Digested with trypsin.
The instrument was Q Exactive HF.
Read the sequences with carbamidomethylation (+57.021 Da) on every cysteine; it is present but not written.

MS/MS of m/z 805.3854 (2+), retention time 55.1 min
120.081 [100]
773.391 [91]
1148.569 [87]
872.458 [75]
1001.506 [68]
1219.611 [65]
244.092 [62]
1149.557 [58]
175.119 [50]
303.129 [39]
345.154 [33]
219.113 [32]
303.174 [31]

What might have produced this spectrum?
GDAFAFEVNQEVQR
Assignment confidence: secure, 99%
Not ruled out: nothing close

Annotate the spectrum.
120.081 is Imm-F, 175.119 is y(1), 219.113 is int AF, 244.092 is b(3), 303.174 is y(2), 773.391 is y(6), 872.458 is y(7), 1001.506 is y(8), 1148.569 is y(9), 1219.611 is y(10)